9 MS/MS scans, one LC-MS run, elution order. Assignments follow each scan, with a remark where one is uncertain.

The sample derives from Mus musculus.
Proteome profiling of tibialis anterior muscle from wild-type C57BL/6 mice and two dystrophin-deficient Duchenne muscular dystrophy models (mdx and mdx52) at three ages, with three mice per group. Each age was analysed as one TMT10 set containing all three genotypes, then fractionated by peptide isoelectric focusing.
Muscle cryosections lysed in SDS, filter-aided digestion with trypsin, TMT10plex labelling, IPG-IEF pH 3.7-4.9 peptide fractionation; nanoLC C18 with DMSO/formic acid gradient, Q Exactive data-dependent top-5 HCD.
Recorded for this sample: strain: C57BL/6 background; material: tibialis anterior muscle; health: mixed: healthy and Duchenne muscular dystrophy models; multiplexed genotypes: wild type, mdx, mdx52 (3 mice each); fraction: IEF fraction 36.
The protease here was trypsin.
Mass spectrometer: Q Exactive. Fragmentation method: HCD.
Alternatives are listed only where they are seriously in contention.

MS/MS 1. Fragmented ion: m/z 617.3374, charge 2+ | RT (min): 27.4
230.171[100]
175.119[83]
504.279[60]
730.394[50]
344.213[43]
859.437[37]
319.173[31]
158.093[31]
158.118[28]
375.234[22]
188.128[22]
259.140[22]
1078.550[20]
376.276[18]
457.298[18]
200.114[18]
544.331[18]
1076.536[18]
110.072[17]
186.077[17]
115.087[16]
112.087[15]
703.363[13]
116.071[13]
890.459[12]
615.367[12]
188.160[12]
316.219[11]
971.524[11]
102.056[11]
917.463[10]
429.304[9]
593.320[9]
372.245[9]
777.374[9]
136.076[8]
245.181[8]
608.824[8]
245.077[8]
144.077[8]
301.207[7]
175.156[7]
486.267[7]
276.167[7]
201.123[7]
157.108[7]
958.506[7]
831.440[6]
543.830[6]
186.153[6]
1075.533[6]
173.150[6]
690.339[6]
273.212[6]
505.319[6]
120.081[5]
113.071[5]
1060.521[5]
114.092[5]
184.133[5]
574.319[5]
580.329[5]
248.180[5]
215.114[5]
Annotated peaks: 175.12 -> y1 | 276.17 -> y2 | 375.23 -> y3 | 504.28 -> y4 | 690.34 -> y6 | 777.37 -> y7 | 890.46 -> y8 | 344.21 -> b1 | 457.30 -> b2 | 544.33 -> b3 | 615.37 -> b4 | 730.39 -> b5 | 859.44 -> b6 | 958.51 -> b7 | 157.11 -> y1-H2O | 158.09 -> y1-NH3 | 259.14 -> y2-NH3 | 486.27 -> y4-H2O | 316.22 -> a1 | 429.30 -> a2 | 831.44 -> a6 | 608.82 -> parent-NH3++ | 201.12 -> internal-LS | 245.08 -> internal-DE | 102.06 -> Imm-E | 112.09 -> Imm-R-NH3 | 230.17 -> cleaved tag
Best candidate: (tmt)-NLSADEVTR 99%
Modifications: a TMT 6/10/11-plex tag on the N-terminus
Molecular formula: C48[13C]4H89N14[15N]O19
Calculated monoisotopic mass: 1232.6564 Da
From protein: NADH dehydrogenase [ubiquinone] 1 alpha subcomplex subunit 2 (Ndufa2, Q9CQ75)
Protein positions: 81-89
Cleavage: one end was not made by the enzyme
Stretches of unproven order: none

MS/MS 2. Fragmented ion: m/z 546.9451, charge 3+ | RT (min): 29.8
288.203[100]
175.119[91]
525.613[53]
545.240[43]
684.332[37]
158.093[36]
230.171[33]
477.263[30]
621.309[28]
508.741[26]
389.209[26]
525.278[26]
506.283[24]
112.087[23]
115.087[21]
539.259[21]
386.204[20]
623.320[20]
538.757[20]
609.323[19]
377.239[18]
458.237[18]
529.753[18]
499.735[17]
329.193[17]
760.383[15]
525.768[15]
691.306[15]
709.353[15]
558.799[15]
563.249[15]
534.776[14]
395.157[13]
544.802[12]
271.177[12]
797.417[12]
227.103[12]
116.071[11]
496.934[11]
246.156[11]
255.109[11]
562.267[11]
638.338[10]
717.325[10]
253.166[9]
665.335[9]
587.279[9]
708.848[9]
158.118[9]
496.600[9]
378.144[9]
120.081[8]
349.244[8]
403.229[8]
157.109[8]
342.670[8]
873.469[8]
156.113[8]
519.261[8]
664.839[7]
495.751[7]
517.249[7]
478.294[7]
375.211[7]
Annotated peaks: 175.12 -> y1 | 246.16 -> y2 | 377.24 -> b1 | 506.28 -> b2 | 621.31 -> b3 | 389.21 -> b4++ | 558.80 -> b7++ | 623.32 -> b8++ | 157.11 -> y1-H2O | 158.09 -> y1-NH3 | 329.19 -> y3-CH4SO | 458.24 -> y4-CH4SO | 587.28 -> y5-CH4SO | 684.33 -> y6-CH4SO | 797.42 -> y7-CH4SO | 760.38 -> b4-NH3 | 873.47 -> b5-NH3 | 349.24 -> a1 | 525.28 -> parent-CH4SO+++ | 112.09 -> Imm-R-NH3 | 120.08 -> Imm-F | 230.17 -> cleaved tag | 525.61 -> parent-CH4SO+++ isotope
Best candidate: (tmt)-FEDRLPEEM(ox)AR isolated at M+1 99%
Modifications: a TMT 6/10/11-plex tag on the N-terminus and oxidation on M9
Molecular formula: C67[13C]4H113N18[15N]O23S
Calculated monoisotopic mass: 1636.8082 Da
From protein: Serine/threonine-protein kinase MRCK alpha (Cdc42bpa, Q3UU96)
Protein positions: 169-179
Stretches of unproven order: L5-E7

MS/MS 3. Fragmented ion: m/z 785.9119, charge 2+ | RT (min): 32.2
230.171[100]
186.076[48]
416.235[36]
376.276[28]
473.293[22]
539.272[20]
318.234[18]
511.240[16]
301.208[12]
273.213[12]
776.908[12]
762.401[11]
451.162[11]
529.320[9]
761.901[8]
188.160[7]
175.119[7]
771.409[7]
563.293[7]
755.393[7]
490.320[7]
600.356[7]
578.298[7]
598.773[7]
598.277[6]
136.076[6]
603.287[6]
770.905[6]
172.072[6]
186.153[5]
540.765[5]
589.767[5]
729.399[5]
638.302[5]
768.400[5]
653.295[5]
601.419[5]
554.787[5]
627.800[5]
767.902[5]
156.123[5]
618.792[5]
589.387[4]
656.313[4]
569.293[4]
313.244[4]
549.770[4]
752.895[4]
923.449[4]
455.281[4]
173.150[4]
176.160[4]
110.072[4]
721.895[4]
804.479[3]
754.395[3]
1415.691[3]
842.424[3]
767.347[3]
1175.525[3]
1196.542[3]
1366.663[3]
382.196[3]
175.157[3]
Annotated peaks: 376.28 -> y1 | 490.32 -> y2 | 589.39 -> y3 | 804.48 -> y5 | 578.30 -> y8++ | 301.21 -> b1 | 416.24 -> b2 | 529.32 -> b3 | 600.36 -> b4 | 767.35 -> b5 | 473.29 -> y2-NH3 | 569.29 -> y8-H2O++ | 273.21 -> a1 | 776.91 -> parent-H2O++ | 230.17 -> cleaved tag
Best candidate: (tmt)-ADIAESQVNK(tmt) and a calcium ion in place of two protons (+37.947 Da), position not fixed by the fragments 90%

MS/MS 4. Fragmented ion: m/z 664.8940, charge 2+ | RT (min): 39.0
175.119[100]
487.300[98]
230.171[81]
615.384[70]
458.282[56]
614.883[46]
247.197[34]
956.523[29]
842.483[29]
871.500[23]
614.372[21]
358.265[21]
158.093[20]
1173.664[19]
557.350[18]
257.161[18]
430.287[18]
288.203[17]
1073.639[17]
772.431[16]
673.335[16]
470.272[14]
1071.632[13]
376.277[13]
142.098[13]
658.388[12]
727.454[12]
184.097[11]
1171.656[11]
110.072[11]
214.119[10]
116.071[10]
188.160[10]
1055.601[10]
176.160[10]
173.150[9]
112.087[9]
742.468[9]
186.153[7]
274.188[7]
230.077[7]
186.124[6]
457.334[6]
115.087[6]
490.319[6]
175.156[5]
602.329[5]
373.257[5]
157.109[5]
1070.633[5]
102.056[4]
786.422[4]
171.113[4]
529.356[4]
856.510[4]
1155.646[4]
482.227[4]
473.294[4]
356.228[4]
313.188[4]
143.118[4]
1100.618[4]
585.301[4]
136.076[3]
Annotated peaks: 175.12 -> y1 | 274.19 -> y2 | 373.26 -> y3 | 487.30 -> y4 | 602.33 -> y5 | 772.43 -> y7 | 871.50 -> y8 | 458.28 -> b1 | 557.35 -> b2 | 614.37 -> b3 | 727.45 -> b4 | 842.48 -> b5 | 956.52 -> b6 | 1055.60 -> b7 | 157.11 -> y1-H2O | 158.09 -> y1-NH3 | 257.16 -> y2-NH3 | 356.23 -> y3-NH3 | 470.27 -> y4-NH3 | 585.30 -> y5-NH3 | 430.29 -> a1 | 529.36 -> a2 | 143.12 -> internal-GI-CO | 171.11 -> internal-GI | 186.12 -> internal-NV-CO | 214.12 -> internal-NV | 230.08 -> internal-DN | 313.19 -> internal-NVV | 112.09 -> Imm-R-NH3 | 230.17 -> cleaved tag
Best candidate: (tmt)-K(succ)VGIDNVVR 90%
Modifications: a TMT 6/10/11-plex tag on the N-terminus and succinylation on K1
Molecular formula: C55[13C]4H102N15[15N]O18
Calculated monoisotopic mass: 1327.7663 Da
From protein: Titin (Ttn, A2ASS6)
Protein positions: 20431-20439
Stretches of unproven order: none

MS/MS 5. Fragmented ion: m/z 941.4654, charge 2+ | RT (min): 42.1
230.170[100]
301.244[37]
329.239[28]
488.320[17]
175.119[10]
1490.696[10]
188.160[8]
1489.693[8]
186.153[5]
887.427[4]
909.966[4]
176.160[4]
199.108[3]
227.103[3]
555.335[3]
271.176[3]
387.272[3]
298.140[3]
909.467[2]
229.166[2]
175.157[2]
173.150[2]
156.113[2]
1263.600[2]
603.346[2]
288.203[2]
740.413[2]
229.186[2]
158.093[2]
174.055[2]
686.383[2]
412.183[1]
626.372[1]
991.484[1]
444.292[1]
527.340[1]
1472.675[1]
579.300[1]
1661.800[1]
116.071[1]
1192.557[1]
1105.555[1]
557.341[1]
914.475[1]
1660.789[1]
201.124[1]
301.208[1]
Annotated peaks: 175.12 -> y1 | 288.20 -> y2 | 387.27 -> y3 | 488.32 -> y4 | 603.35 -> y5 | 329.24 -> b1 | 555.34 -> b3 | 626.37 -> b4 | 740.41 -> b5 | 914.48 -> b7 | 158.09 -> y1-NH3 | 271.18 -> y2-NH3 | 686.38 -> y6-CH4SO | 991.48 -> y8-CH4SO | 1192.56 -> y10-CH4SO | 1263.60 -> y11-CH4SO | 1489.69 -> y13-CH4SO | 301.24 -> a1 | 527.34 -> a3 | 909.47 -> parent-CH4SO++ | 298.14 -> internal-PEA | 412.18 -> internal-PEAN | 230.17 -> cleaved tag | 909.97 -> parent-CH4SO++ isotope | 1490.70 -> y13-CH4SO isotope
Best candidate: (tmt)-VPEANSSW(diox)M(ox)DTVIR 90%
Modifications: a TMT 6/10/11-plex tag on the N-terminus, dioxidation on W8 and oxidation on M9
Molecular formula: C77[13C]4H129N20[15N]O28S
Calculated monoisotopic mass: 1880.9141 Da
From protein: Dihydrolipoyllysine-residue acetyltransferase component of pyruvate dehydrogenase complex, mitochondrial (Dlat, Q8BMF4)
Protein positions: 486-499
Stretches of unproven order: P2-E3, W8-M9

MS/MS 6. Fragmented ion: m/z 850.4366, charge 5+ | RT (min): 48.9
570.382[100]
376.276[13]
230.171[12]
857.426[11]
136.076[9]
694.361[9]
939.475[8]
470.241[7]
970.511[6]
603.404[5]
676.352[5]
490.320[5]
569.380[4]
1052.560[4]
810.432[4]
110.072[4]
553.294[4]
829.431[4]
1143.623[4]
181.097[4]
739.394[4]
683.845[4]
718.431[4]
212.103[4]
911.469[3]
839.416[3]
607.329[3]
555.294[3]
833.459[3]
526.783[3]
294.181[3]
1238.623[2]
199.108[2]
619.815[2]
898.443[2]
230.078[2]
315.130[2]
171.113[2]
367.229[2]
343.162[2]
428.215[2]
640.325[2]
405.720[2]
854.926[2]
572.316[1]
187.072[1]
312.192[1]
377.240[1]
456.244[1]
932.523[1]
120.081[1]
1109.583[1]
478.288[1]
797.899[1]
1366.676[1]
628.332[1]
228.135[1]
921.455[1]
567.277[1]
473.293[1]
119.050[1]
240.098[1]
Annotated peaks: 376.28 -> y1 | 490.32 -> y2 | 603.40 -> y3 | 718.43 -> y4 | 833.46 -> y5 | 932.52 -> y6 | 1143.62 -> y8 | 572.32 -> y8++ | 377.24 -> b1 | 478.29 -> b2 | 607.33 -> b3 | 694.36 -> b4 | 857.43 -> b5 | 970.51 -> b6 | 473.29 -> y2-NH3 | 676.35 -> b4-H2O | 839.42 -> b5-H2O | 829.43 -> a5 | 294.18 -> internal-IPT-H2O | 312.19 -> internal-IPT | 343.16 -> internal-DIN | 739.39 -> internal-HEDK(tmt) | 110.07 -> Imm-H | 120.08 -> Imm-F | 136.08 -> Imm-Y | 230.17 -> cleaved tag
Best candidate: (tmt)-FTESYIPTIIC(cam)SHEDK(tmt)DDLGANHPNVDDINK(tmt) isolated at M+3 85%
Modifications: a TMT 6/10/11-plex tag on the N-terminus, carbamidomethylation on C11, a TMT 6/10/11-plex tag on K16 and a TMT 6/10/11-plex tag on K31
Molecular formula: C177[13C]12H293N44[15N]3O61S
Calculated monoisotopic mass: 4244.1304 Da
From protein: Protein phosphatase 1 regulatory subunit 3A (Ppp1r3a, Q99MR9)
Protein positions: 281-311
Stretches of unproven order: P7-H23, P24-N25

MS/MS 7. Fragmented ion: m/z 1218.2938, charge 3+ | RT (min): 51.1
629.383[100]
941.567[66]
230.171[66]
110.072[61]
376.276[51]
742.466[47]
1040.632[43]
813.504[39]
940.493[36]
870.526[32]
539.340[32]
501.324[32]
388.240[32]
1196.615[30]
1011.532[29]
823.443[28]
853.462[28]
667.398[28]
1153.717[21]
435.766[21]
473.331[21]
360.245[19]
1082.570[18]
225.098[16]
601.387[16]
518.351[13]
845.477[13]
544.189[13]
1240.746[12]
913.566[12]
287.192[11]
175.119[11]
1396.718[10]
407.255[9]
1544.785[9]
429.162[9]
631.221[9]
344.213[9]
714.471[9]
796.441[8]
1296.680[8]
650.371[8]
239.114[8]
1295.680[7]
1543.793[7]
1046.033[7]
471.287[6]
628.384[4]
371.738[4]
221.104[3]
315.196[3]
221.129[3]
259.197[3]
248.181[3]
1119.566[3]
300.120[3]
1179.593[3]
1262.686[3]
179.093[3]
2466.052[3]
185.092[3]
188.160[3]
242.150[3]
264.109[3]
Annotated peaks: 376.28 -> y1 | 539.34 -> y2 | 667.40 -> y3 | 796.44 -> y4 | 853.46 -> y5 | 940.49 -> y6 | 1011.53 -> y7 | 1082.57 -> y8 | 1196.62 -> y9 | 1295.68 -> y10 | 1396.72 -> y11 | 1543.79 -> y12 | 287.19 -> b1 | 388.24 -> b2 | 501.32 -> b3 | 629.38 -> b4 | 742.47 -> b5 | 813.50 -> b6 | 870.53 -> b7 | 941.57 -> b8 | 1040.63 -> b9 | 1153.72 -> b10 | 1240.75 -> b11 | 650.37 -> y3-NH3 | 1179.59 -> y9-NH3 | 1046.03 -> b19-H2O++ | 1119.57 -> b20-H2O++ | 259.20 -> a1 | 360.25 -> a2 | 473.33 -> a3 | 601.39 -> a4 | 714.47 -> a5 | 913.57 -> a8 | 185.09 -> internal-SP | 221.10 -> internal-HT-H2O | 225.10 -> internal-SH | 239.11 -> internal-HT | 242.15 -> internal-LQ | 300.12 -> internal-PSD | 429.16 -> internal-PSDE | 544.19 -> internal-PSDED | 631.22 -> internal-PSDEDS | 110.07 -> Imm-H | 230.17 -> cleaved tag | 1296.68 -> y10 isotope | 1544.79 -> y12 isotope
Best candidate: (tmt)-GTLQLAGAVISPSDEDSHTFTVNAASGEQYK(tmt) isolated at M+1 99%
Modifications: a TMT 6/10/11-plex tag on the N-terminus and a TMT 6/10/11-plex tag on K31
Molecular formula: C153[13C]8H253N39[15N]2O55
Calculated monoisotopic mass: 3650.8470 Da
From protein: Oxysterol-binding protein-related protein 11 (Osbpl11, Q8CI95)
Protein positions: 109-139
Stretches of unproven order: P12-T19

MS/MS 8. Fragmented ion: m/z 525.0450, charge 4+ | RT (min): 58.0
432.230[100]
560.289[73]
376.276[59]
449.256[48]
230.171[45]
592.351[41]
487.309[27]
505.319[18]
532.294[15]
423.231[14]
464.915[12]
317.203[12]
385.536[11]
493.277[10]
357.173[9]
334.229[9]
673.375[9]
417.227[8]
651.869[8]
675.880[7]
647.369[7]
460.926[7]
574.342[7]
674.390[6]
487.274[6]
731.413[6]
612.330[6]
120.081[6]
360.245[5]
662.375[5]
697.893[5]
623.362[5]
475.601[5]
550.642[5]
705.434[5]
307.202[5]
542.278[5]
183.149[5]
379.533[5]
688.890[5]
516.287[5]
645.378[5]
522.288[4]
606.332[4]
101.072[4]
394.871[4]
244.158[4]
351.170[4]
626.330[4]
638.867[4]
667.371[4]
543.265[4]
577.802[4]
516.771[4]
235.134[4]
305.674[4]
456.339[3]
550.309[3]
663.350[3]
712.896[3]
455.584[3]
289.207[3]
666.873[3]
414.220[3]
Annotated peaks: no assignments
Best candidate: not identified

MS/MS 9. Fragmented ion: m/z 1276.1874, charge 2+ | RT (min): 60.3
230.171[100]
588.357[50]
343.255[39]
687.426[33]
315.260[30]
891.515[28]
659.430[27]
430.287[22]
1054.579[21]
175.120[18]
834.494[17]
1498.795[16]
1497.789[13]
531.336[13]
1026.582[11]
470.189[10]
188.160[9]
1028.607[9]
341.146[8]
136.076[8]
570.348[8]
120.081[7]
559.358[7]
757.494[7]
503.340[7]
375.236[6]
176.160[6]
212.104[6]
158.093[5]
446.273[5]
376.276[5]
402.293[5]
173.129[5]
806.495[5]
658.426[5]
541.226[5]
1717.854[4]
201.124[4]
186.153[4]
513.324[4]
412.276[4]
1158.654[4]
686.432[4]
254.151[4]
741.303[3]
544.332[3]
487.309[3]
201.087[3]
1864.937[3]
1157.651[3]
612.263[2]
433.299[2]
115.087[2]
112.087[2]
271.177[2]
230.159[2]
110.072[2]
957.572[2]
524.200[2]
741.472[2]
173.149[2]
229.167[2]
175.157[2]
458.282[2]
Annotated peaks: 175.12 -> y1 | 375.24 -> y3 | 446.27 -> y4 | 559.36 -> y5 | 658.43 -> y6 | 757.49 -> y7 | 957.57 -> y9 | 1028.61 -> y10 | 1157.65 -> y11 | 1497.79 -> y14 | 1864.94 -> y17 | 343.26 -> b1 | 430.29 -> b2 | 531.34 -> b3 | 588.36 -> b4 | 687.43 -> b5 | 834.49 -> b6 | 891.52 -> b7 | 1054.58 -> b8 | 158.09 -> y1-NH3 | 271.18 -> y2-NH3 | 412.28 -> b2-H2O | 513.32 -> b3-H2O | 570.35 -> b4-H2O | 315.26 -> a1 | 402.29 -> a2 | 503.34 -> a3 | 659.43 -> a5 | 806.50 -> a6 | 1026.58 -> a8 | 173.13 -> internal-SL-CO | 201.09 -> internal-EA | 201.12 -> internal-SL | 212.10 -> internal-PN | 341.15 -> internal-PNE | 470.19 -> internal-PNEE | 541.23 -> internal-PNEEA | 612.26 -> internal-PNEEAA | 112.09 -> Imm-R-NH3 | 120.08 -> Imm-F | 136.08 -> Imm-Y | 230.17 -> cleaved tag | 1158.65 -> y11 isotope | 1498.80 -> y14 isotope
Best candidate: (tmt)-ISTGVFGYPNEEAAEVVLASLR 99%
Modifications: a TMT 6/10/11-plex tag on the N-terminus
Molecular formula: C112[13C]4H184N27[15N]O36
Calculated monoisotopic mass: 2550.3533 Da
From protein: ADP-ribose glycohydrolase MACROD1 (Macrod1, Q922B1)
Protein positions: 265-286
Cleavage: one end was not made by the enzyme
Stretches of unproven order: P9-E11, A14-E15, S20-L21